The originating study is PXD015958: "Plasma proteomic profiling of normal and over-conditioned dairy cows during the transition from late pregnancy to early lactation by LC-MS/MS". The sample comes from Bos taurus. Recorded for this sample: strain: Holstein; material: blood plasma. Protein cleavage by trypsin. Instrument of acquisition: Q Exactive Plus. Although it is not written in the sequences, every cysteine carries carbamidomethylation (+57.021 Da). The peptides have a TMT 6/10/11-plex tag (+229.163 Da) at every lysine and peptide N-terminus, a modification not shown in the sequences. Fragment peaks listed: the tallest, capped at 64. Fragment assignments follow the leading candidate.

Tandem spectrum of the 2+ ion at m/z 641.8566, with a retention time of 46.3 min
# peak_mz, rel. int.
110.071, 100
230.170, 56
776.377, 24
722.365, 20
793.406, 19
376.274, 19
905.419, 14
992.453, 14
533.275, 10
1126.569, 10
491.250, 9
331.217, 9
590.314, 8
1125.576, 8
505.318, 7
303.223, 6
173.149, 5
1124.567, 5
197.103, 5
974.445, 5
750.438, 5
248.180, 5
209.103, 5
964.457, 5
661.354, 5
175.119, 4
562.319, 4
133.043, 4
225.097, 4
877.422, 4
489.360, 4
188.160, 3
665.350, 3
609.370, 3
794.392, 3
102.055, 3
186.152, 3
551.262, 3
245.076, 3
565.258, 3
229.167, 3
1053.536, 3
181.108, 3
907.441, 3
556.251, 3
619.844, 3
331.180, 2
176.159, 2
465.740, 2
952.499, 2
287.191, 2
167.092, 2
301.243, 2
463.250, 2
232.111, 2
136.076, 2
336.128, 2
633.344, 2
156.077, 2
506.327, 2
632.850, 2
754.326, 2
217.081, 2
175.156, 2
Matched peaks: 376.274: y1, 489.360: y2, 750.438: y4, 952.499: y6, 331.217: b1, 533.275: b3, 907.441: b6, 303.223: a1, 632.850: prec-H2O²⁺, 633.344: prec-NH3²⁺, 133.043: immonium C(cam), 230.170: intact tag
Likeliest peptide: TSDCTLK
Probability correct: 0.85
Modified residues: only the fixed ones
Molecular formula: C48[13C]8H97N11[15N]2O18S
Theoretical neutral mass: 1281.7004 Da
Precursor error: -1.4 ppm
Explained intensity: 25%
Backbone bonds with an ion: 4 of 6
Protein's organism: Bos taurus
Neutral mass: 1281.699 Da
Residues the ladder does not order: S2-D3, C4-T5